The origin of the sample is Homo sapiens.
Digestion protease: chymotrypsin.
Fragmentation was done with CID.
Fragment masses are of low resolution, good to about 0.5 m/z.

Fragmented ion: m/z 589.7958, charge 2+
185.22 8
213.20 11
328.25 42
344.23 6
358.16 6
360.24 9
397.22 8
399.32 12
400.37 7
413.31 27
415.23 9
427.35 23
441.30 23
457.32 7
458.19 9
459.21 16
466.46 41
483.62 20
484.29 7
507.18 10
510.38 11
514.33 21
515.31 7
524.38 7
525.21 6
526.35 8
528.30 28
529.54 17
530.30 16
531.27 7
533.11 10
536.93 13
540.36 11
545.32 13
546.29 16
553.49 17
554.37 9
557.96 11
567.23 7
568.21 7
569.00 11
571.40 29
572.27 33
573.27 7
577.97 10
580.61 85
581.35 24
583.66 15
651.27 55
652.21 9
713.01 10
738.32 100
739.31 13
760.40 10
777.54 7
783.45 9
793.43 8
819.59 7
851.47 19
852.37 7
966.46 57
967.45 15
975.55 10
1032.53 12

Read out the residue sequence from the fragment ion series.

The 2+ precursor ion, m/z 589.7958, has neutral mass 1177.577 Da.

y ladder (C-terminus first), start = water + proton (19.018):
y? 360.24: +341.22 = residues left unassigned
y? 507.18: +146.94 = tentatively F, or M(+15.99)
y? 651.27: +144.09 = possibly G + S (order not shown)
y? 738.32: +87.05 = S
y? 851.47: +113.15 = L/I
y? 966.46: +114.99 = D
Last y ion to whole peptide (MH+): 212.12 = possibly D + P, or L/I + V (order not shown)

Stepping through the b ions from the N-terminus, beginning from a proton (1.007):
b2 213.20: +212.19 = possibly D + P, or L/I + V (order not shown)
b3 328.25: +115.05 = D
b4 441.30: +113.05 = L/I
b5 528.30: +87.00 = S
b? 819.59: +291.29 = possibly C(+57.02) + M, or K/Q + Y (order not shown)
b? 975.55: +155.96 = R
b? 1032.53: +56.98 = G
The last b ion falls 128.04 short of MH+ minus water, which corresponds to K/Q

That gives {212.19}DLS{144.09}{146.94}RG(K/Q); these steps do not settle the rest. I and L are not distinguished.

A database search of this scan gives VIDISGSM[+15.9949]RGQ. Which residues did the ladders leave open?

VI accounts for the 212.19 gap (calc. 212.152).
GS accounts for the 144.09 gap (calc. 144.053).
M[+15.9949] accounts for the 146.94 gap (calc. 147.035).
Total: 1177.576 Da calculated, 1177.577 Da from the precursor.

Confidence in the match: 99%
Assignments: 738.32 y7 | 580.61 p-H2O²⁺ | 966.46 y9 | 651.27 y6 | 328.25 b3 | 528.30 b5 | 413.31 a4 | 441.30 b4 | 851.47 y8 | 967.45 y9+i | 739.31 y7+i | 1032.53 b10 | 540.36 y10²⁺ | 213.20 b2 | 510.38 b5-H2O | 507.18 y4 | 975.55 b9 | 360.24 y3 | 652.21 y6+i | 185.22 a2 | 819.59 b8 | 567.23 b6-H2O | 852.37 y8+i